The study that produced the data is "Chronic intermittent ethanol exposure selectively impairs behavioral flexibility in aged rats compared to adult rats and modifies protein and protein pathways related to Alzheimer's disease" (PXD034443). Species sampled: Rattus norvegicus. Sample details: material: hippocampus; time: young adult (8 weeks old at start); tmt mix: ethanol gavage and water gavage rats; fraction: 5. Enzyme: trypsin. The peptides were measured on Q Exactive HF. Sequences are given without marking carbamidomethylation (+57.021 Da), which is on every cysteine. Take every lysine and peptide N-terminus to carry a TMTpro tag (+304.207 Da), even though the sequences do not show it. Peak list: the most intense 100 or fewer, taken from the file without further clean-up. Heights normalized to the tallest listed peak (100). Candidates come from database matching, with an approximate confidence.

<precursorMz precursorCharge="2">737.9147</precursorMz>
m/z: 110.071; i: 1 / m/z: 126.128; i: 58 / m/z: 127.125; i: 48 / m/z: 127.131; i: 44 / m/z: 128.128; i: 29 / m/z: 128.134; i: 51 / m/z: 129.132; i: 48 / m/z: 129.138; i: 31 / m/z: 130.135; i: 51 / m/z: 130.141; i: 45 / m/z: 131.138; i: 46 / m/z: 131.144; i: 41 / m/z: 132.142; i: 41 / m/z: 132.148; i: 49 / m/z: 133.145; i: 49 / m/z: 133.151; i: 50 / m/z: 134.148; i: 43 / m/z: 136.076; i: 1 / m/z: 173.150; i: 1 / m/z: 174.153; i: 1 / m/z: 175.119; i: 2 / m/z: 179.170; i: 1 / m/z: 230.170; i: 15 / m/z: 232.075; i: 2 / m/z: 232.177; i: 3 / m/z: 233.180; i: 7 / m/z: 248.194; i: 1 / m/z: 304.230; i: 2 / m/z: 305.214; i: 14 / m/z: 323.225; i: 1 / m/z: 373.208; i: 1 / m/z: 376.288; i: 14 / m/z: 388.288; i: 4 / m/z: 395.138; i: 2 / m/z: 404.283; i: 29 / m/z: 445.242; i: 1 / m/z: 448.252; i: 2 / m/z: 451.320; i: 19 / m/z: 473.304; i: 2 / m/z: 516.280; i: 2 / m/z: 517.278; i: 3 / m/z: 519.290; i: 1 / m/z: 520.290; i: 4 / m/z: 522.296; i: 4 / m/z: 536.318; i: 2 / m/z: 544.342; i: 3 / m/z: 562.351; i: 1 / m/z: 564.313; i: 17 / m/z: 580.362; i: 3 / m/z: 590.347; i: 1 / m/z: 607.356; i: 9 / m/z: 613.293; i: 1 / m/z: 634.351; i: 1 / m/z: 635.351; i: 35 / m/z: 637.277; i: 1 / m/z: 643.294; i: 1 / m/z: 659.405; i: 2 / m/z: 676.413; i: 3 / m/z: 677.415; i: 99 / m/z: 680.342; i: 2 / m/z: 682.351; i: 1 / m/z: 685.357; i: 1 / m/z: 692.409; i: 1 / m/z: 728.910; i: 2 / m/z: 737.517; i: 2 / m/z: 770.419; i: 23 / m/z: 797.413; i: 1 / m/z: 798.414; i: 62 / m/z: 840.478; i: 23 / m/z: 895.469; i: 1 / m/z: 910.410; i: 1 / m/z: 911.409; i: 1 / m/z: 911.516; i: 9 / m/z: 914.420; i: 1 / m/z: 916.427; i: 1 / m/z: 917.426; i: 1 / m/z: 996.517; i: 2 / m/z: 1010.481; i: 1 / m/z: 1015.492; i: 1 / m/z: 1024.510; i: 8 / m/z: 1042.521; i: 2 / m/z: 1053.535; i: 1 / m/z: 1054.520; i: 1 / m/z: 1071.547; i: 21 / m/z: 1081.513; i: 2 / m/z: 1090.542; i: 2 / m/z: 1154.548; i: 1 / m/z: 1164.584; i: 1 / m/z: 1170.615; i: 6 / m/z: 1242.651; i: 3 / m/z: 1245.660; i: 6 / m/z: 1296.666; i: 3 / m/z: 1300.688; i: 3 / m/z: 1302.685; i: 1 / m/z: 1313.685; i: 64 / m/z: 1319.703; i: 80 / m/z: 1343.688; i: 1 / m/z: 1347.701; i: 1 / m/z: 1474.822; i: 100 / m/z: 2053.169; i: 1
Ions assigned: 451.32 -> y(1), 580.36 -> y(2), 677.42 -> y(3), 840.48 -> y(4), 911.52 -> y(5), 1071.55 -> y(6), 404.28 -> b(1), 564.31 -> b(2), 635.35 -> b(3), 798.41 -> b(4), 895.47 -> b(5), 1024.51 -> b(6), 562.35 -> y(2)-H2O, 659.41 -> y(3)-H2O, 1053.54 -> y(6)-H2O, 1054.52 -> y(6)-NH3, 376.29 -> a(1), 536.32 -> a(2), 607.36 -> a(3), 770.42 -> a(4), 996.52 -> a(6), 728.91 -> precursor-H2O++, 1474.82 -> precursor, 232.08 -> int. CA, 395.14 -> int. CAY, 136.08 -> Y immonium, 305.21 -> tag ion, 126.13 -> reporter, 127.13 -> reporter, 127.13 -> reporter, 128.13 -> reporter, 128.13 -> reporter, 129.13 -> reporter, 129.14 -> reporter, 130.14 -> reporter, 130.14 -> reporter, 131.14 -> reporter, 131.14 -> reporter, 132.14 -> reporter, 132.15 -> reporter, 133.15 -> reporter, 133.15 -> reporter, 134.15 -> reporter
Ranked matches:
* VCAYPEK 0.99
Mods: only the fixed ones; Chemical formula: C54[13C]14H109N11[15N]4O18S; Share of listed intensity explained: 82%; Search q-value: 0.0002; From protein: WD repeat domain 47 (Wdr47, G3V9M3); Protein's organism: Rattus norvegicus; Neutral mass: 1473.815 Da